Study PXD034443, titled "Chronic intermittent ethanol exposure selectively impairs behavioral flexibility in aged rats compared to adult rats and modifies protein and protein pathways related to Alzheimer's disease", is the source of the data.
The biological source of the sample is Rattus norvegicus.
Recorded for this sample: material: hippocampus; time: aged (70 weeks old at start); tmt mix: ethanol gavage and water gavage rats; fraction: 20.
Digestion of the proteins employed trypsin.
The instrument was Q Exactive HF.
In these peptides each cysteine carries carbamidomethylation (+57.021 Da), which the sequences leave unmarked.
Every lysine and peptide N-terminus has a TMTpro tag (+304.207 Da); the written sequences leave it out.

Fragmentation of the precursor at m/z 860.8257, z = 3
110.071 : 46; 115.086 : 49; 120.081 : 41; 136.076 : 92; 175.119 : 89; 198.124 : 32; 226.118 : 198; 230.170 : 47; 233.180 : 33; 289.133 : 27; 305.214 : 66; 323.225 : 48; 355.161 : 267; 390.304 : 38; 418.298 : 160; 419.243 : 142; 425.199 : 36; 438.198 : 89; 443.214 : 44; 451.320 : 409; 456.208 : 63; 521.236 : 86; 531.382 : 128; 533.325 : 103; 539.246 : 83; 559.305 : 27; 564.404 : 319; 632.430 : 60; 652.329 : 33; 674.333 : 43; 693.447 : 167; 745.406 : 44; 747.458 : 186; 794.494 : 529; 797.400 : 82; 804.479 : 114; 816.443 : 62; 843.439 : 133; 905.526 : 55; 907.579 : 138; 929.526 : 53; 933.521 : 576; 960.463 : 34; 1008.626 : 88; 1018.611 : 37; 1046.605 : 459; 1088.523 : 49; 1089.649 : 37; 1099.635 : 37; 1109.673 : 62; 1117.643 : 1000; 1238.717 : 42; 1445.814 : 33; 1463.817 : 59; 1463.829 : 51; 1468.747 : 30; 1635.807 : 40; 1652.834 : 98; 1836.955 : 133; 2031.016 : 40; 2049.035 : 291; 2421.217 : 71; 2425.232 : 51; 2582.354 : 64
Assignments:
451.320 y1 +K
564.404 y2 +I
693.447 y3 +E
794.494 y4 +T
907.579 y5 +I
1008.626 y6 +T
1109.673 y7 +T
1238.717 y8 +E
1463.829 y10 +PQ
418.298 b1 +I
531.382 b2 +I
632.430 b3 +T
747.458 b4 +N(+0.98)
804.479 b5 +G
933.521 b6 +E
1046.605 b7 +L
1117.643 b8 +A
1445.814 y10-H2O
1099.635 b8-H2O
390.304 a1
905.526 a6
1018.611 a7
1089.649 a8
198.124 internal-PQ-CO
226.118 internal-PQ
355.161 internal-PQE
456.208 internal-PQET
305.214 cleaved tag
Match: IITN(+0.98)GELAPQETTITEIK
Confidence: firm, 99%
Competing matches: none found
Matched intensity: 68%
Bond coverage: 16 of 17
Protein: Adenylate kinase 5 (Ak5, A0A8I6GL77)
Organism: Rattus norvegicus
Order not fixed by the main ion series: P9-Q10